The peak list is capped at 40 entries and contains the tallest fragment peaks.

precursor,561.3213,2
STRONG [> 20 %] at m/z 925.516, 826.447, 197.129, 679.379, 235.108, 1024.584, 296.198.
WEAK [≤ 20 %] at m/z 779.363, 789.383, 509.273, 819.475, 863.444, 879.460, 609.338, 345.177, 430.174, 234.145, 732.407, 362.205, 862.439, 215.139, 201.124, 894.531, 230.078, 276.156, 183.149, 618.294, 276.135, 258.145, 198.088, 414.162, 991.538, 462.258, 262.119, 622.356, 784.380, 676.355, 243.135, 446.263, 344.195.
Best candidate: PVVFGLFQSK 99%
Modifications: none
Calculated monoisotopic mass: 1120.6281 Da
Error: -0.0 ppm
Bonds covered: 8 of 9
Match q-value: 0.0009
Source protein: Importin subunit beta-4 (KAP123, P40069)
Location: 866-875
Organism: Saccharomyces cerevisiae
Identified fragments:
mz,ion
234.145,y2+
362.205,y3+
509.273,y4+
622.356,y5+
679.379,y6+
826.447,y7+
925.516,y8+
1024.584,y9+
197.129,b2+
296.198,b3+
344.195,y3-H2O+
345.177,y3-NH3+
276.135,internal FQ

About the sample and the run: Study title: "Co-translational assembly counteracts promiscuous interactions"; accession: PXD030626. Taxon: Saccharomyces cerevisiae. Conditions of this sample: material: affinity pull-down eluate. Enzyme used for proteolysis: trypsin. The peptides were measured on Orbitrap Fusion Lumos. Charge deconvolution was applied to those fragments whose charge was readable.